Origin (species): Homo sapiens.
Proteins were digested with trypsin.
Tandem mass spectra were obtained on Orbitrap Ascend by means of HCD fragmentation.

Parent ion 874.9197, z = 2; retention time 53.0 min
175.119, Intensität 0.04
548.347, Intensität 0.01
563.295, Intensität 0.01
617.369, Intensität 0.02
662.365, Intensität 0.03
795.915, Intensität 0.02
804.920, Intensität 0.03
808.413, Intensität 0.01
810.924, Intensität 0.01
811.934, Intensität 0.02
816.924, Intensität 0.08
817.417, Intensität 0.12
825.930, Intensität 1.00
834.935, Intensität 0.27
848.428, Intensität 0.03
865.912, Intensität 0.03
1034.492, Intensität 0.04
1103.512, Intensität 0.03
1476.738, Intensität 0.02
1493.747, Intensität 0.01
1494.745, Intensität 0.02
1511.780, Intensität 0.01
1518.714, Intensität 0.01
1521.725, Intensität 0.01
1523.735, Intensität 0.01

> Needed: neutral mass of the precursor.
Mass (neutral) 1747.825 Da, computed as (m/z − 1.00728) × 2.

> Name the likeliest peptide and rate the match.
#1 (+304.21)-SRS(+79.97)GEGEVSGLMR: 98%

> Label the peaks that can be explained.
175.119: y1 | 563.295: y5 | 662.365: y6 | 848.428: y8 | 1034.492: y10 | 548.347: b2 | 1103.512: y11-H3PO4 | 617.369: b3-H3PO4 | 1476.738: b12-H3PO4 | 825.930: precursor-H3PO4²⁺ | 865.912: precursor-H2O²⁺

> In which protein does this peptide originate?
Transcription intermediary factor 1-beta (TRIM28, Q13263), residues 471 to 483.

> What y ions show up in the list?
y1, y5, y6, y8 and y10.

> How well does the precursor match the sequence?
Theoretical m/z 874.9197; mass error 0.0 ppm.

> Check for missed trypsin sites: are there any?
1 altogether: after R2.